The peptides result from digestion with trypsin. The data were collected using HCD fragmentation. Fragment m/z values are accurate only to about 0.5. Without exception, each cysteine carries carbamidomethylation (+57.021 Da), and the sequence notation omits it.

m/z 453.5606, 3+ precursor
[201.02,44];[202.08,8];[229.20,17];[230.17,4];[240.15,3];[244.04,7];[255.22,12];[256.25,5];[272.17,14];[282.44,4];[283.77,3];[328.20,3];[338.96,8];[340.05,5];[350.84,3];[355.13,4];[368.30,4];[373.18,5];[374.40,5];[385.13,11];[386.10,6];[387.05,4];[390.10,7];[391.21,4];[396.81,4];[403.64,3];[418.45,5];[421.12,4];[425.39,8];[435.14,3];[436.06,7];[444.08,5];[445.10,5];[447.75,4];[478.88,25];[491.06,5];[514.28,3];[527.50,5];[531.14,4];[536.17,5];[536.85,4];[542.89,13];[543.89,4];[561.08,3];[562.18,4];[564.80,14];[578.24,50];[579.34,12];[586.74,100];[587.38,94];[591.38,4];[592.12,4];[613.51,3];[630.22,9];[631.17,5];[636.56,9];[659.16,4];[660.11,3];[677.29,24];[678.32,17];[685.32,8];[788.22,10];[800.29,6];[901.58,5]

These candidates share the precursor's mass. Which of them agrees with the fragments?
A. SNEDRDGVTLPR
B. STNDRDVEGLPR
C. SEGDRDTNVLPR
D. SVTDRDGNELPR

The answer is D. The b and y ion matches total 8 for A, 6 for B, 6 for C and 11 for D.

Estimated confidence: 99%
Fragment ions:
272.17 y2
385.13 y3
514.28 y4
685.32 y6
800.29 y7
586.74 y10++
636.56 y11++
255.22 y2-NH3
478.88 y8++ or b9-H2O++
578.24 y10-H2O++ or y10-NH3++